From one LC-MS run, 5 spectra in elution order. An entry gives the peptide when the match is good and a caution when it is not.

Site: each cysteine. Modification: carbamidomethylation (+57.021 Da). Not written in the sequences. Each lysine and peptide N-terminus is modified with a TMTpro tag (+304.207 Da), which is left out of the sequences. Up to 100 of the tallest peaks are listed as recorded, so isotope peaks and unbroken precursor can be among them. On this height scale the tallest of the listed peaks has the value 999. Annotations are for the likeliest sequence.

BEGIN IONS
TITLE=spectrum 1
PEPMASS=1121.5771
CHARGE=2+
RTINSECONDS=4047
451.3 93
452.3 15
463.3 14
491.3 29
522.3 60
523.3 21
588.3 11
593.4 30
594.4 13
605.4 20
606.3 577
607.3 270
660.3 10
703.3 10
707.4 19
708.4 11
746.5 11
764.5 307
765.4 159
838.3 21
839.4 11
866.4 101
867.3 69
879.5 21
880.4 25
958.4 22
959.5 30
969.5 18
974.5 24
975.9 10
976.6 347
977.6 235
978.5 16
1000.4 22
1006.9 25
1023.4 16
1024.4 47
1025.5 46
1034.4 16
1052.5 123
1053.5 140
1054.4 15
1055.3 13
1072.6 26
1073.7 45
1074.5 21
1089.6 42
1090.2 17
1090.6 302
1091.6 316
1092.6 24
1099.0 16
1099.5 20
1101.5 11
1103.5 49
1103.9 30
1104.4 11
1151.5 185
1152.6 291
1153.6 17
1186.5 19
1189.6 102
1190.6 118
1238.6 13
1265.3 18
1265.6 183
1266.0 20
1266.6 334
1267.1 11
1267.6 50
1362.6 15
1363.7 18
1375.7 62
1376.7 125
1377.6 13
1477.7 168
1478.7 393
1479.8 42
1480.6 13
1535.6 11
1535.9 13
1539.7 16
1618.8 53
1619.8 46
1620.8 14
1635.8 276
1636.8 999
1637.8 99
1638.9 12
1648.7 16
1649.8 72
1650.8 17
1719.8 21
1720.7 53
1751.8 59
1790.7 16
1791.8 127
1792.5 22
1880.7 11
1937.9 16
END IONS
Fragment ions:
* 451.3 = y1 +K
* 522.3 = y2 +A
* 593.4 = y3 +A
* 707.4 = y4 +N
* 764.5 = y5 +G
* 879.5 = y6 +D
* 976.6 = y7 +P
* 1090.6 = y8 +N
* 1189.6 = y9 +V
* 1375.7 = y10 +W
* 1635.8 = y12 +PY
* 491.3 = b2 +GE
* 606.3 = b3 +D
* 866.4 = b5 +PY
* 1052.5 = b6 +W
* 1151.5 = b7 +V
* 1265.6 = b8 +N
* 1362.6 = b9 +P
* 1477.7 = b10 +D
* 1648.7 = b12 +GN
* 1719.8 = b13 +A
* 959.5 = y7-NH3
* 1072.6 = y8-H2O
* 1073.7 = y8-NH3
* 1618.8 = y12-NH3
* 838.3 = a5
* 1024.4 = a6
* 452.3 = y1 isotope
* 523.3 = y2 isotope
* 594.4 = y3 isotope
* 607.3 = b3 isotope
* 708.4 = y4 isotope
* 765.4 = y5 isotope
* 867.3 = b5 isotope
* 977.6 = y7 isotope
* 1074.5 = y8-NH3 isotope
* 1619.8 = y12-NH3 isotope
Possible sequences: {"GEDPYWVNPDGNAAK at M+1": "80%", "GEDPYWVN[+0.9840]PDGNAAK": "15%"}
Either deamidation, or the instrument picked a heavier isotope.
Protein's organism: Streptomyces formicae

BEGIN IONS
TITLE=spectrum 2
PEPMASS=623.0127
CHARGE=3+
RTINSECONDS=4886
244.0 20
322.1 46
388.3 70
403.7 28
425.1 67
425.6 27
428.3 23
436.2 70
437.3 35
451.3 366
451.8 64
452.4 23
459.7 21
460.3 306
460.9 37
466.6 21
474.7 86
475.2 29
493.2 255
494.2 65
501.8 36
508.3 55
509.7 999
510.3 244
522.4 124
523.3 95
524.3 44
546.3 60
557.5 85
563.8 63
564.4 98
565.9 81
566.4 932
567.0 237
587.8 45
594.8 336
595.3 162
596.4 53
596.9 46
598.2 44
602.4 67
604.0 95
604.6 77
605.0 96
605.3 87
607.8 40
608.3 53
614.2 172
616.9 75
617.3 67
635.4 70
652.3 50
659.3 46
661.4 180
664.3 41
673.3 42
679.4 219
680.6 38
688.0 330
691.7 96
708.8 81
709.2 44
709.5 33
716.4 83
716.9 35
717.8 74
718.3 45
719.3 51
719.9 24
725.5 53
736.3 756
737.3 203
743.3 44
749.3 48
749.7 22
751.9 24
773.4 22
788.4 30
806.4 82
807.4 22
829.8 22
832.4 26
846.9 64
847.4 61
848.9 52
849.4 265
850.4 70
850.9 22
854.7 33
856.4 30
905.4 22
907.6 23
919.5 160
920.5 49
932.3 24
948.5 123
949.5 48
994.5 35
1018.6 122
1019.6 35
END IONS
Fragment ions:
* 322.1 = y2 +FR
* 436.2 = y3 +N
* 493.2 = y4 +G
* 564.4 = y5 +A
* 679.4 = y6 +D
* 736.3 = y7 +G
* 849.4 = y8 +I
* 948.5 = y9 +V
* 474.7 = y9++
* 806.4 = b5
* 919.5 = b6 +I
* 460.3 = b6++
* 1018.6 = b7 +V
* 509.7 = b7++
* 566.4 = b8++ +I
* 594.8 = b9++ +G
* 688.0 = b11++ +DA
* 661.4 = y6-H2O
* 522.4 = y10-H2O++
* 557.5 = b8-H2O++
* 716.4 = b12++ or y14-H2O++
* 494.2 = y4 isotope
* 737.3 = y7 isotope
* 807.4 = b5 isotope
* 850.4 = y8 isotope
* 920.5 = b6 isotope
* 949.5 = y9 isotope
* 1019.6 = b7 isotope
Possible sequences: {"LTADTIVIGDAGNFR": "99%"}
Modified residues: only the fixed ones
Cleavages seen: 9 of 14
Protein's organism: Streptomyces formicae
Stretches of unproven order: L1-T5, F14-R15

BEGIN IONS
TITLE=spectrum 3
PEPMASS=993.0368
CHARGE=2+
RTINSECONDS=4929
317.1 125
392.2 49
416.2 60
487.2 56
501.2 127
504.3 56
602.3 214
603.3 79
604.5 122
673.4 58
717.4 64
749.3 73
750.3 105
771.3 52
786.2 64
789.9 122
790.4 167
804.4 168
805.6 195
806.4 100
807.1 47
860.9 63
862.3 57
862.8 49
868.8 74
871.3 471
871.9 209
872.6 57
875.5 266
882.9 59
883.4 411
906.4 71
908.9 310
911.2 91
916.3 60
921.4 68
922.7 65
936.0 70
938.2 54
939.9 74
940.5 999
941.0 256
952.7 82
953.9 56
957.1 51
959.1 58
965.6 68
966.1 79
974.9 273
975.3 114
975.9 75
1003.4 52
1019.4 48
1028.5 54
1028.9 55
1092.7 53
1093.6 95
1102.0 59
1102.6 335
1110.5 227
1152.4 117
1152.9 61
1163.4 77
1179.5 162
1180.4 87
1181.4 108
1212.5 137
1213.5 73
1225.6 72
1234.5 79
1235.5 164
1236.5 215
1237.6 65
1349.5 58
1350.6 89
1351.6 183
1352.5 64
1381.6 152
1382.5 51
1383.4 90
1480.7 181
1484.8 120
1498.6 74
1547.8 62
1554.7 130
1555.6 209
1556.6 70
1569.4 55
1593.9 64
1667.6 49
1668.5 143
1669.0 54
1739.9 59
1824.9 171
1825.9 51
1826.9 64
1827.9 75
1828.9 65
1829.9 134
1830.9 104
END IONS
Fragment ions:
* 501.2 = y3 +YYR
* 883.4 = y7
* 1110.5 = y9 +QV
* 1225.6 = y10 +D
* 1381.6 = y12 +GV
* 1480.7 = y13 +V
* 1593.9 = y14 +I
* 392.2 = b1 +S
* 604.5 = b3 +IV
* 875.5 = b6 +GVD
* 1102.6 = b8 +QV
* 1484.8 = b12
* 1382.5 = y12 isotope
Possible sequences: {"SIVGVDQVPGLDYYR": "99%"}
Modified residues: only the fixed ones
Cleavages seen: 7 of 14
Protein's organism: Streptomyces formicae
Stretches of unproven order: G4-V5, Q7-V8, P9-D12, Y13-R15

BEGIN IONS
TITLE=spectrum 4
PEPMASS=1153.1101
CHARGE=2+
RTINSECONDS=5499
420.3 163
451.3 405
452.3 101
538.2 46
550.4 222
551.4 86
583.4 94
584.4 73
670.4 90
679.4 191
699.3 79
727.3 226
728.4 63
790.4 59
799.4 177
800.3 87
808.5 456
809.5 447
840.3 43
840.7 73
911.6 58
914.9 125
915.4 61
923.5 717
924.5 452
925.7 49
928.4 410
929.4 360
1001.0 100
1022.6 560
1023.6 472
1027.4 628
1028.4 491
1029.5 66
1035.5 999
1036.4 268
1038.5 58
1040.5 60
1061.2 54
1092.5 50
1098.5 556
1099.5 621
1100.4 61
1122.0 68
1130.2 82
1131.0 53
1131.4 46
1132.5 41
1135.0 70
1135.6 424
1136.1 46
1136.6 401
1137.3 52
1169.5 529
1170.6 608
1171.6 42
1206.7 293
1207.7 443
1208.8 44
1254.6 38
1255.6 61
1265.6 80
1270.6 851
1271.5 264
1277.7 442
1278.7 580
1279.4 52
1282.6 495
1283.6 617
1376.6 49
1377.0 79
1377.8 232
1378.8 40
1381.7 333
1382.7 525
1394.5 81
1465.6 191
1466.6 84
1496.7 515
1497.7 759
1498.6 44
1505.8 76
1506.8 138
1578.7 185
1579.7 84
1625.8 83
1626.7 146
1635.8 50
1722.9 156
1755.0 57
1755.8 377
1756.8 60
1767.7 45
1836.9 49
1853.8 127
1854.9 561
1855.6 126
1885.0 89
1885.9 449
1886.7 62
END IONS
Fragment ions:
* 451.3 = y1 +K
* 550.4 = y2 +V
* 679.4 = y3 +E
* 808.5 = y4 +E
* 923.5 = y5 +D
* 1022.6 = y6 +V
* 1135.6 = y7 +L
* 1206.7 = y8 +A
* 1277.7 = y9 +A
* 1505.8 = y11 +EV
* 1885.0 = y14 +YSE
* 420.3 = b1 +D
* 583.4 = b2 +Y
* 670.4 = b3 +S
* 799.4 = b4 +E
* 928.4 = b5 +E
* 1027.4 = b6 +V
* 1098.5 = b7 +A
* 1169.5 = b8 +A
* 1282.6 = b9 +L
* 1381.7 = b10 +V
* 1496.7 = b11 +D
* 1625.8 = b12 +E
* 1755.0 = b13 +E
* 1853.8 = b14 +V
* 790.4 = y4-H2O
* 1254.6 = a9
* 452.3 = y1 isotope
* 551.4 = y2 isotope
* 800.3 = b4 isotope
* 924.5 = y5 isotope
* 1028.4 = b6 isotope
Possible sequences: {"DYSEEVAALVDEEVK at M+1": "99%"}
Modified residues: only the fixed ones
Cleavages seen: 14 of 14
Protein's organism: Streptomyces formicae
Stretches of unproven order: none

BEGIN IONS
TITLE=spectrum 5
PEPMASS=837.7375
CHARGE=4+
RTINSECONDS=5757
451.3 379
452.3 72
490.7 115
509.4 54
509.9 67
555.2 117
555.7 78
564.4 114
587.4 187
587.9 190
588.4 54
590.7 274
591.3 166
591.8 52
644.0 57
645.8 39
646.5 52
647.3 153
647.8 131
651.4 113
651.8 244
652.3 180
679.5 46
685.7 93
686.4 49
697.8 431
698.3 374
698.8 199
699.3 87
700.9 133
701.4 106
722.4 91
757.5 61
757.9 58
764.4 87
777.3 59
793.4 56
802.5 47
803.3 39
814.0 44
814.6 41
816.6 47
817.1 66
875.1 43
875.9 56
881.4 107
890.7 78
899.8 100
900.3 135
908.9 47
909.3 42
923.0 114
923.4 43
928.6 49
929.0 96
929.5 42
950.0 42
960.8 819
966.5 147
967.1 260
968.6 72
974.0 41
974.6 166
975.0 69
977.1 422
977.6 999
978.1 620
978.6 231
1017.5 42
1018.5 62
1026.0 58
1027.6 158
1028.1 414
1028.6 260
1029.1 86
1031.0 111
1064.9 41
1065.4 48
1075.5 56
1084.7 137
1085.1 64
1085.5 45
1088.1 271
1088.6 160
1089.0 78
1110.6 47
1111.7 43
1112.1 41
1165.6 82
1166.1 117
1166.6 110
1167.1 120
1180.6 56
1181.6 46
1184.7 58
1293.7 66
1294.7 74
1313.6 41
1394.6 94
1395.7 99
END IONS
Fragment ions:
* 451.3 = y1 +K
* 564.4 = y2 +I
* 651.4 = y3 +S
* 722.4 = y4 +A
* 1017.5 = y7 +PVV
* 587.4 = y8++ +R
* 814.0 = y12++
* 929.0 = y14++ +QT
* 977.6 = y15++ +P
* 1028.1 = y16++ +T
* 685.7 = y16+++
* 881.4 = b5
* 1180.6 = b8 +VEA
* 1293.7 = b9 +I
* 1394.6 = b10 +T
* 697.8 = b10++
* 1031.0 = b16++
* 1088.1 = b17++ +I
* 1166.1 = b18++ +R
* 452.3 = y1 isotope
* 1181.6 = b8 isotope
* 1395.7 = b10 isotope
Possible sequences: {"MTTQDVEAITPQTLINIRPVVASIK at M+1": "95%"}
Modified residues: only the fixed ones
Cleavages seen: 13 of 24
Protein's organism: Streptomyces formicae
Stretches of unproven order: M1-D5, V6-A8, Q12-T13, L14-N16, P19-V21

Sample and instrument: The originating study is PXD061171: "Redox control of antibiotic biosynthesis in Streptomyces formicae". The material is from Streptomyces formicae. Sample details: material: whole-cell biomass; medium: SFM agar; time: 5 days growth. The digesting enzyme was trypsin. The peptide ions were fragmented by CID; the mass spectrometer was Orbitrap Eclipse. Fragments were measured at unit resolution, so match them within 0.5 m/z.